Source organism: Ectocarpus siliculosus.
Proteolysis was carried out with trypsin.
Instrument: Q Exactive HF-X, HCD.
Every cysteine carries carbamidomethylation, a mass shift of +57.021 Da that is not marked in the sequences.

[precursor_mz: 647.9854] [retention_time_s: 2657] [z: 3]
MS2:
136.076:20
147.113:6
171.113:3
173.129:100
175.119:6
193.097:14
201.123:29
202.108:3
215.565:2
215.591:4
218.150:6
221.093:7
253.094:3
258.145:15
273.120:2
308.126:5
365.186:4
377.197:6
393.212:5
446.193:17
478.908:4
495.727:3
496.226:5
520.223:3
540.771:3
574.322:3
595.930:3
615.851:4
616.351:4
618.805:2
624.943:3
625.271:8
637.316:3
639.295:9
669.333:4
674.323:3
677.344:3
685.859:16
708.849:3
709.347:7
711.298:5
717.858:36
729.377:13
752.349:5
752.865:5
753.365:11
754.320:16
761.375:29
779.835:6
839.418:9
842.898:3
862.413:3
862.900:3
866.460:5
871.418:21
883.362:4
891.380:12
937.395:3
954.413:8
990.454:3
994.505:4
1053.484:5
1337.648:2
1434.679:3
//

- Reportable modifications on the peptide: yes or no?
  Yes, the following: oxidation on M15.

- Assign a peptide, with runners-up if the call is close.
  SLGYSPTNQQLKEMM(+15.99)AK, probability 95%

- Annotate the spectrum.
    136.076 immonium Y
  147.113 y1
  171.113 internal LG
  173.129 a2
  193.097 internal GY-CO
  201.123 b2
  218.150 y2
  221.093 internal GY
  258.145 b3
  308.126 internal GYS
  365.186 y3
  496.226 y4
  618.805 y10²⁺
  625.271 y5
  669.333 y11²⁺
  685.859 y12-CH4SO²⁺
  708.849 y12-H2O²⁺
  709.347 y12-NH3²⁺
  717.858 y12²⁺
  729.377 y13-CH4SO²⁺
  752.865 y13-NH3²⁺
  753.365 y6
  761.375 y13²⁺
  839.418 y15-CH4SO²⁺
  842.898 y14²⁺
  862.413 y15-H2O²⁺
  862.900 b15²⁺
  871.418 y15²⁺
  994.505 y8
  1337.648 y11
Likely also present: ASGGLHNDMAVHDFDMAR (3+, m/z 648.62): y1 175.119, b4 273.120, y3 377.197, y5 639.295, y6 754.320, y7 891.380, b10 954.413, y8 990.454, b11 1053.484